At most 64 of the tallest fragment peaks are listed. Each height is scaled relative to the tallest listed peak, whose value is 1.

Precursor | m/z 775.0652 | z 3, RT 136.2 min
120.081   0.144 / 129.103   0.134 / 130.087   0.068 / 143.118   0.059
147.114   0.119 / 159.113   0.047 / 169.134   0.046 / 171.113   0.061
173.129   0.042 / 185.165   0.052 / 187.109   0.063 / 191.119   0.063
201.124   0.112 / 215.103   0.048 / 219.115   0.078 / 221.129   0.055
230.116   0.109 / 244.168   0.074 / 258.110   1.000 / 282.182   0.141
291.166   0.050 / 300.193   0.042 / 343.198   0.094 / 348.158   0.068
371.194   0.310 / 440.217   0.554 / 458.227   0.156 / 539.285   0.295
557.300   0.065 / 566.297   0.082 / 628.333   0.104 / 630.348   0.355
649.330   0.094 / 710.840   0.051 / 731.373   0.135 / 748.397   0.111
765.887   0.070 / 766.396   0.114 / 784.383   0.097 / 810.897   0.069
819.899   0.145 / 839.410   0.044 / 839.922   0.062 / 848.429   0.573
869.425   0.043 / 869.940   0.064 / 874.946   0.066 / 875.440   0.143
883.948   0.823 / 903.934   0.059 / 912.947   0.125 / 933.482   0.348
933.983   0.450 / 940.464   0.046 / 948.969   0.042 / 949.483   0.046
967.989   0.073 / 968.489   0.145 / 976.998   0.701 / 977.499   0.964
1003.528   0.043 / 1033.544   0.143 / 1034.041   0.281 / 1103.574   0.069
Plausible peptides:
* [Carbamyl]-DVLSVAFSSDNRQIVSGSRDK: confident, 99%
Modified residues: carbamylation on the N-terminus | Molecular formula: C96H159N31O36 | Calculated monoisotopic mass: 2322.1564 Da | Error: +7.5 ppm | Backbone bonds with an ion: 10 of 20 | Source protein: Small ribosomal subunit protein RACK1 (RACK1, P63244) | Species: Homo sapiens
Fragment ions:
120.081   0.144 (imm(F)) / 129.103   0.134 (y1-H2O) / 130.087   0.068 (y1-NH3) / 143.118   0.059 (int(VA-CO))
147.114   0.119 (y1) / 159.113   0.047 (int(SV-CO)) / 169.134   0.046 (none) / 171.113   0.061 (int(VA))
173.129   0.042 (int(LS-CO)) / 185.165   0.052 (none) / 187.109   0.063 (int(SV)) / 191.119   0.063 (int(AF-CO))
201.124   0.112 (int(LS)) / 215.103   0.048 (none) / 219.115   0.078 (int(AF)) / 221.129   0.055 (none)
230.116   0.109 (a2) / 244.168   0.074 (none) / 258.110   1.000 (b2) / 282.182   0.141 (int(VLS-H2O))
291.166   0.050 (none) / 300.193   0.042 (int(VLS)) / 343.198   0.094 (a3) / 348.158   0.068 (none)
371.194   0.310 (b3) / 440.217   0.554 (b4-H2O) / 458.227   0.156 (b4) / 539.285   0.295 (b5-H2O)
557.300   0.065 (b5) / 566.297   0.082 (none) / 628.333   0.104 (b6) / 630.348   0.355 (y11++)
649.330   0.094 (y6) / 710.840   0.051 (none) / 731.373   0.135 (y13++) / 748.397   0.111 (y7)
765.887   0.070 (y14-H2O++) / 766.396   0.114 (none) / 784.383   0.097 (none) / 810.897   0.069 (none)
819.899   0.145 (none) / 839.410   0.044 (none) / 839.922   0.062 (y15-NH3++) / 848.429   0.573 (y15++)
869.425   0.043 (none) / 869.940   0.064 (none) / 874.946   0.066 (y16-H2O++) / 875.440   0.143 (y16-NH3++)
883.948   0.823 (y16++) / 903.934   0.059 (none) / 912.947   0.125 (none) / 933.482   0.348 (y17++)
933.983   0.450 (y17++ M+1) / 940.464   0.046 (none) / 948.969   0.042 (none) / 949.483   0.046 (none)
967.989   0.073 (y18-H2O++) / 968.489   0.145 (y18-NH3++) / 976.998   0.701 (y18++) / 977.499   0.964 (y18++ M+1)
1003.528   0.043 (none) / 1033.544   0.143 (y19++) / 1034.041   0.281 (y19++ M+1) / 1103.574   0.069 (none)

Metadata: Sample: Homo sapiens. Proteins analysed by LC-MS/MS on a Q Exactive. Sample conditions: method: Q Exactive, LC-MS/MS. Enzyme: trypsin. Fragmented by HCD.